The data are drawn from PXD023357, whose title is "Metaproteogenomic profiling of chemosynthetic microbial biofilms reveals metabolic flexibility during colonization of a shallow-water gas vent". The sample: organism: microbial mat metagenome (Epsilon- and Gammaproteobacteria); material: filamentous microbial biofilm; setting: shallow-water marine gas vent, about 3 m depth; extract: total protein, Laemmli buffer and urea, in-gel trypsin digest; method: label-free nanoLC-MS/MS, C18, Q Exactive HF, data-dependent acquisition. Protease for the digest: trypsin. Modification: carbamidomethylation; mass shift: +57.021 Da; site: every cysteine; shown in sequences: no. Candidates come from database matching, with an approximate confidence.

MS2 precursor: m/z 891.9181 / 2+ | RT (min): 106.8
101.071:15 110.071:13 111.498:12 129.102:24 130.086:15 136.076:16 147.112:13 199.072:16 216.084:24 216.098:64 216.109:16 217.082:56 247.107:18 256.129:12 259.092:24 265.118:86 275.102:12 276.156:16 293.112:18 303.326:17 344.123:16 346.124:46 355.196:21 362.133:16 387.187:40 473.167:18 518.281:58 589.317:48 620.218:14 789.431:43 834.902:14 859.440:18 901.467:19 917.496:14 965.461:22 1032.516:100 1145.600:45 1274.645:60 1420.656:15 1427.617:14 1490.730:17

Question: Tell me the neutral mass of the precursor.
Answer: 1781.822 Da = 2 × (m/z − 1.00728).

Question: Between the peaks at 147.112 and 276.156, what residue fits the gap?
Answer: A residue mass of 129.043, that of glutamate (E), matches the observed gap of 129.044.

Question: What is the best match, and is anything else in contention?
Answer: EYSEEIDQSLALEEK
Confidence in the match: 0.99

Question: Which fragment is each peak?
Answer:
  101.071 imm(Q)
  129.102 y1-H2O
  130.086 y1-NH3
  136.076 imm(Y)
  147.112 y1
  199.072 internal-SE-H2O
  216.098 internal-QS
  217.082 internal-SE
  259.092 internal-EE
  265.118 a2
  275.102 b2-H2O
  276.156 y2
  293.112 b2
  346.124 internal-SEE
  362.133 b3-H2O
  387.187 y3-H2O
  518.281 y4
  589.317 y5
  620.218 b5-H2O
  789.431 y7
  917.496 y8
  1032.516 y9
  1145.600 y10
  1274.645 y11
  1490.730 y13

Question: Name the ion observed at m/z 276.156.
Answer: m/z 276.156 corresponds to y2, i.e. the last 2 residues (EK), charge 1+.

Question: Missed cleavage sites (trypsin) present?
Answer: There are none.